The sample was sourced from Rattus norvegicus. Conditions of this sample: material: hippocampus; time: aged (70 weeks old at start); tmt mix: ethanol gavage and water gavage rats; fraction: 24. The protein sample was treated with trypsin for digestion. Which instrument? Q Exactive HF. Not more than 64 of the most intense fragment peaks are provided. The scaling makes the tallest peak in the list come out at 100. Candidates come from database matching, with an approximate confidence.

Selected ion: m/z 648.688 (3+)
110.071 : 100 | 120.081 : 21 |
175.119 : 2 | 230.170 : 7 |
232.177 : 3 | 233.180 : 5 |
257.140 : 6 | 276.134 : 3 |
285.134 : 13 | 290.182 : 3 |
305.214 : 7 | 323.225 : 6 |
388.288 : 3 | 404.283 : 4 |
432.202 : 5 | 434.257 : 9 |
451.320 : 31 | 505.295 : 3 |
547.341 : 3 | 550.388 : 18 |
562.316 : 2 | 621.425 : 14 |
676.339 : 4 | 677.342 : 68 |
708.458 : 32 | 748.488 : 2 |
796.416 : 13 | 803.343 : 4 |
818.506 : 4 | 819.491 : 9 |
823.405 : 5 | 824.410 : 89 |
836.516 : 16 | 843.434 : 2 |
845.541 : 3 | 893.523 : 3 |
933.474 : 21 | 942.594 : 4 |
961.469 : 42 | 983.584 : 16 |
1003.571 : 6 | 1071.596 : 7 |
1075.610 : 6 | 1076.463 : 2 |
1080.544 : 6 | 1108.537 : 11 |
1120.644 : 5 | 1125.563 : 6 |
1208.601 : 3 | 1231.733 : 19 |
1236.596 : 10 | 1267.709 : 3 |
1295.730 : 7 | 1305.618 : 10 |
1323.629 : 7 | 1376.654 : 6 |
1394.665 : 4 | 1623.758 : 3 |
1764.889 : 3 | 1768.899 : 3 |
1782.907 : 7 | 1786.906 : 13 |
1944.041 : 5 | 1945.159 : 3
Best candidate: [+304.2071]-EAGDFHFQSAVK[+304.2071] (confidence 99%)
PTMs: a TMTpro tag on the N-terminus and a TMTpro tag on K12; Chemical formula: C76[13C]14H136N18[15N]4O25; Monoisotopic mass: 1943.0398 Da; Bonds covered: 11 of 11; Protein match: Tyrosine-protein phosphatase non-receptor type 23 (Ptpn23, F1M951); Location: 16-27; Observed mass: 1943.042 Da; Order not fixed by the main ion series: none
Peak identities: 110.071 is Imm-H; 120.081 is Imm-F; 257.140 is internal FH-CO; 276.134 is internal FQ; 285.134 is internal FH; 305.214 is cleaved tag; 432.202 is internal FHF; 434.257 is b1; 451.320 is y1; 505.295 is b2; 550.388 is y2; 562.316 is b3; 621.425 is y3; 677.342 is b4; 708.458 is y4; 796.416 is a5; 818.506 is y5-H2O; 819.491 is y5-NH3; 824.410 is b5; 836.516 is y5; 933.474 is a6; 961.469 is b6; 983.584 is y6; 1080.544 is a7; 1108.537 is b7; 1120.644 is y7; 1208.601 is a8; 1236.596 is b8; 1267.709 is y8; 1305.618 is b9-H2O; 1323.629 is b9; 1376.654 is b10-H2O; 1394.665 is b10; 1944.041 is prec